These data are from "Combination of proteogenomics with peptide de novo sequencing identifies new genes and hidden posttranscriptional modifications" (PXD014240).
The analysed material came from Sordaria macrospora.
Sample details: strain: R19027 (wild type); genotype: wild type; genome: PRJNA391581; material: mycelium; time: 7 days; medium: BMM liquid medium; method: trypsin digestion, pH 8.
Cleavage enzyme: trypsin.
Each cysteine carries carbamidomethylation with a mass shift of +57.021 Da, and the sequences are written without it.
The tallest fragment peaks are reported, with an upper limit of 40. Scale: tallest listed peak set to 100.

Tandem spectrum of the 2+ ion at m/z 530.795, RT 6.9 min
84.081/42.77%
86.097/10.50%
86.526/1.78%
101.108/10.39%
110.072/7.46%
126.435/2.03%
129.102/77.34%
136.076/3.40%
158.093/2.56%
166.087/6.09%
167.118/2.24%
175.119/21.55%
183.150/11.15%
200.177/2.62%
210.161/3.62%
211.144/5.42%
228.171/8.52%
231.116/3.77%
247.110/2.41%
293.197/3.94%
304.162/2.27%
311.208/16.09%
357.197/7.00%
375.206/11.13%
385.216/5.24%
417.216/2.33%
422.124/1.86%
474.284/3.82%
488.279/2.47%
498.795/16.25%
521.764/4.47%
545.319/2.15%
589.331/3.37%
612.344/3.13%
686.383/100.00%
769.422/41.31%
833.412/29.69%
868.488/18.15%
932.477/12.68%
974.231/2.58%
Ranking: {"KVM(+15.99)PTAIER": 0.99}
Modified residues: oxidation on M3; Molecular formula: C45H81N13O14S; Matched intensity: 73%; Backbone bonds with an ion: 7 of 8; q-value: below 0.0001; Order taken from the database: A6-I7
Assignments:
ion	m/z
immonium K-NH3	84.081
immonium L/I	86.097
a1	101.108
y1-NH3	158.093
y1	175.119
a2	200.177
b2-H2O	210.161
b2-NH3	211.144
b2	228.171
internal VM(+15.99)	247.110
y2	304.162
b3-CH4SO	311.208
b3-H2O	357.197
b3	375.206
y7-CH4SO^2+	385.216
y7^2+	417.216
y4	488.279
parent-CH4SO^2+	498.795
y5	589.331
y6	686.383
y7-CH4SO	769.422
y7	833.412
y8-CH4SO	868.488
y8	932.477